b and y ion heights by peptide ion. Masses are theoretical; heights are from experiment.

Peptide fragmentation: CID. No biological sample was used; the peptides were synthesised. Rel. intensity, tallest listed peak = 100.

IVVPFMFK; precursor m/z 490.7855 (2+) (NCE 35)
	[213.16, 48] <b2>
	[312.23, 19] <b3>
	[384.71, 9] <y6^2+>
	[409.28, 4] <b4>
	[425.22, 1] <y3>
	[434.24, 1] <y7^2+>
	[669.34, 62] <y5>
	[768.41, 100] <y6>
	[867.48, 4] <y7>

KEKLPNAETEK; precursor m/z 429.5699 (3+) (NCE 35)
	[147.11, 22] <y1>
	[377.20, 22] <y3>
	[386.24, 100] <b3>
	[394.69, 44] <y7^2+>
	[506.25, 33] <y4>
	[515.28, 22] <y9^2+>
	[570.80, 100] <b10^2+>
	[577.28, 22] <y5>
	[579.80, 78] <y10^2+>
	[788.38, 11] <y7>

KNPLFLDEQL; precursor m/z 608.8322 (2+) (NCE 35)
	[243.15, 11] <b2>
	[260.16, 10] <y2>
	[300.68, 1] <b5^2+>
	[340.20, 2] <b3>
	[357.22, 100] <b6^2+>
	[389.20, 4] <y3>
	[453.28, 31] <b4>
	[479.26, 7] <b8^2+>
	[504.23, 21] <y4>
	[543.28, 52] <b9^2+>
	[600.35, 61] <b5>
	[617.31, 8] <y5>
	[713.43, 35] <b6>
	[764.38, 30] <y6>
	[828.46, 10] <b7>
	[957.50, 19] <b8>
	[974.52, 20] <y8>
	[1085.56, 9] <b9>
	[1088.56, 2] <y9>

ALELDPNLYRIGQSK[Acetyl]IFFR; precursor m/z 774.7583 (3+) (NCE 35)
	[314.17, 6] <b3>
	[322.19, 2] <y2>
	[427.26, 4] <b4>
	[469.26, 5] <y3>
	[542.28, 16] <b5>
	[582.34, 4] <y4>
	[593.32, 1] <b10^2+>
	[647.37, 3] <y10^2+>
	[649.86, 2] <b11^2+>
	[678.37, 1] <b12^2+>
	[728.91, 10] <y11^2+>
	[742.40, 2] <b13^2+>
	[752.45, 2] <y5>
	[753.38, 2] <b7>
	[785.45, 4] <y12^2+>
	[839.48, 3] <y6>
	[842.47, 2] <y13^2+>
	[866.46, 2] <b8>
	[870.97, 4] <b15^2+>
	[891.00, 100] <y14^2+>
	[927.51, 4] <b16^2+>
	[948.51, 57] <y15^2+>
	[967.54, 2] <y7>
	[1001.04, 2] <b17^2+>
	[1005.05, 56] <y16^2+>
	[1024.56, 3] <y8>
	[1029.53, 2] <b9>
	[1069.57, 60] <y17^2+>
	[1074.58, 2] <b18^2+>

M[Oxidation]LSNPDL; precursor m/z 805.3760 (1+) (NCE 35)
	[261.13, 26] <b2>
	[344.18, 48] <y3>
	[348.16, 7] <b3>
	[458.22, 21] <y4>
	[462.20, 100] <b4>
	[545.26, 24] <y5>
	[559.25, 12] <b5>
	[658.34, 39] <y6>
	[674.28, 43] <b6>